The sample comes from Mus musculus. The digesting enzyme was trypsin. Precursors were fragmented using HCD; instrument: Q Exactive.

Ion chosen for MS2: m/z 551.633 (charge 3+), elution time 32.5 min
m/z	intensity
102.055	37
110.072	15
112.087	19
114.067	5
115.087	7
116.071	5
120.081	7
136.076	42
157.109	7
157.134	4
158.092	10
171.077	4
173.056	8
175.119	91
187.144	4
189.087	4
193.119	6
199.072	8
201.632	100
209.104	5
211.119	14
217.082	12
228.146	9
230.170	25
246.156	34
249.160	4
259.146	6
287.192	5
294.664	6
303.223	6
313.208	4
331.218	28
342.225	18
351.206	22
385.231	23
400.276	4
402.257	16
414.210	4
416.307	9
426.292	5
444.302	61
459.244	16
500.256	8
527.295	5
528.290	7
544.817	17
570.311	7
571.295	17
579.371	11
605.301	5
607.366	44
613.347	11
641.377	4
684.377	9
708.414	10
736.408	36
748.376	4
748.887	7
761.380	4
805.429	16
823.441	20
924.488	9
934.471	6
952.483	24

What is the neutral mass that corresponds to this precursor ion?
A neutral mass of 1651.877 Da follows from (m/z − 1.00728) × 3.

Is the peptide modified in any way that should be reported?
Yes. To be listed: a TMT 6/10/11-plex tag on the N-terminus.

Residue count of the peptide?
Peptide length = 12 residues.

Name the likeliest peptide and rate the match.
(+229.16)-TLYESELADARR
How sure: high

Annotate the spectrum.
102.055 [imm E], 112.087 [imm R-17], 136.076 [imm Y], 157.109 [y1-18], 158.092 [y1-17], 175.119 [y1], 189.087 [int(ES-28)], 193.119 [y3-17^2+], 199.072 [int(ES-18)], 201.632 [y3^2+], 217.082 [int(ES)], 228.146 [int(AR)], 230.170 [intact tag], 259.146 [y4^2+], 294.664 [y5^2+], 303.223 [a1], 313.208 [y2-18], 331.218 [b1], 351.206 [y6^2+], 385.231 [y3-17], 402.257 [y3], 414.210 [int(ADAR)], 416.307 [a2], 426.292 [b2-18], 444.302 [b2], 459.244 [y8^2+], 500.256 [y4-17], 570.311 [y5-18], 571.295 [y5-17], 579.371 [a3], 605.301 [y10^2+], 607.366 [b3], 684.377 [y6-17], 708.414 [a4], 736.408 [b4], 805.429 [b5-18], 823.441 [b5], 924.488 [a6], 934.471 [b6-18], 952.483 [b6]

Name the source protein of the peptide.
Lamin-B2 (Lmnb2, P21619), residues 72 to 83.